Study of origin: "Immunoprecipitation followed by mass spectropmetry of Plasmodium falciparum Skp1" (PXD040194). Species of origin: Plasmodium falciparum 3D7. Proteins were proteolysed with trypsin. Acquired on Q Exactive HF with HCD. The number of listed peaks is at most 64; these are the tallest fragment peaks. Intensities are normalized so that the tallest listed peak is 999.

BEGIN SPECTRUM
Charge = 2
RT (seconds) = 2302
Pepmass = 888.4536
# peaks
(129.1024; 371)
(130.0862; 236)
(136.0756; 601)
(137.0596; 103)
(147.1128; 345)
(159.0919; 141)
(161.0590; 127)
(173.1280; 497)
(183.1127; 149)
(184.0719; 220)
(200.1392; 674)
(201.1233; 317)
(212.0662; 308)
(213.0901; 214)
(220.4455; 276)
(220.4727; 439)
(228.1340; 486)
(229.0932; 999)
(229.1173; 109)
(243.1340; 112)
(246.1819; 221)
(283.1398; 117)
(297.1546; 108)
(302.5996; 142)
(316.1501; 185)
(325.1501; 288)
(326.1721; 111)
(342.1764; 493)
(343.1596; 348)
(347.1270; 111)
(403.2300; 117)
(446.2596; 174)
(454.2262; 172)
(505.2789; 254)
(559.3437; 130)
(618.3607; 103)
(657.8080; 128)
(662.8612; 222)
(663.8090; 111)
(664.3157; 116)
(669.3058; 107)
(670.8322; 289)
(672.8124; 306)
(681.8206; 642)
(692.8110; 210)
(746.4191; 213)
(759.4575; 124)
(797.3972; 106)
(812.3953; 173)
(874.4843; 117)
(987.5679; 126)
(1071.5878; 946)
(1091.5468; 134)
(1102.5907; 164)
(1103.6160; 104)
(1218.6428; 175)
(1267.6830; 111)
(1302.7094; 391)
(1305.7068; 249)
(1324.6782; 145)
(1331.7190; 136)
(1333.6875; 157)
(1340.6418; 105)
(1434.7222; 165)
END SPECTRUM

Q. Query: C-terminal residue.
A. K, that is, lysine.

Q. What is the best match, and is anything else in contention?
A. NNLESFPLDQLNMLK
Probability correct: 0.99

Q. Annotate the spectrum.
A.
129.1024,y1-H2O
130.0862,y1-NH3
147.1128,y1
212.0662,b2-NH3
229.0932,b2
325.1501,b3-NH3
326.1721,int PLD
342.1764,b3
454.2262,int PLDQ
505.2789,y4
618.3607,y5
746.4191,y6
1071.5878,y9
1218.6428,y10
1305.7068,y11
1434.7222,y12

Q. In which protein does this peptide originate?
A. Merozoite surface protein 9 (C5HEE6), residues 333 to 347 (not unique: other genes encoding it, 8).